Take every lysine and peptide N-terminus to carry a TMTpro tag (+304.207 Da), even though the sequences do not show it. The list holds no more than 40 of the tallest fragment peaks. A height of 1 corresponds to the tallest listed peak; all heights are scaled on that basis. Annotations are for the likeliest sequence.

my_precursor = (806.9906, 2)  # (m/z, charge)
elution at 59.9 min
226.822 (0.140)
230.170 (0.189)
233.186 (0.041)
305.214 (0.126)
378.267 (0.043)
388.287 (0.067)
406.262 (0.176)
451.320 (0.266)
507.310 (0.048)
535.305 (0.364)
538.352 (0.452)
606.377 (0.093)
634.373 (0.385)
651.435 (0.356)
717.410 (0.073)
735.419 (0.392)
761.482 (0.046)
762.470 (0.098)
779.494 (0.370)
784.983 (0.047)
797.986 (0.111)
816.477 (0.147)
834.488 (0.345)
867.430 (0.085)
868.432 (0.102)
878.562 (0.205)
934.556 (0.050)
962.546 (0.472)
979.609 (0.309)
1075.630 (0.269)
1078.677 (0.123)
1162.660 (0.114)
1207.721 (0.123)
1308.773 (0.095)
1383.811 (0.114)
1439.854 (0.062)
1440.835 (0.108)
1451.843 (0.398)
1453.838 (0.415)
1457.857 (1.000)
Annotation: 305.214 cleaved tag; 378.267 a_1; 406.262 b_1; 451.320 y_1; 507.310 a_2; 535.305 b_2; 538.352 y_2; 606.377 a_3; 634.373 b_3; 651.435 y_3; 717.410 b_4-H2O; 735.419 b_4; 761.482 y_4-H2O; 762.470 y_4-NH3; 779.494 y_4; 797.986 parent-H2O²⁺; 816.477 b_5-H2O; 834.488 b_5; 878.562 y_5; 934.556 a_6; 962.546 b_6; 979.609 y_6; 1075.630 b_7; 1078.677 y_7; 1162.660 b_8; 1207.721 y_8
Match: TEVTVQLSK
ID confidence: 99%
Modifications: only the fixed ones
Molecular formula: C59[13C]14H127N13[15N]4O22
Error: -1.6 ppm
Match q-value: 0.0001
Precursor neutral mass: 1611.967 Da

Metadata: Proteolytic enzyme: trypsin. Acquisition instrument: Orbitrap Fusion Lumos.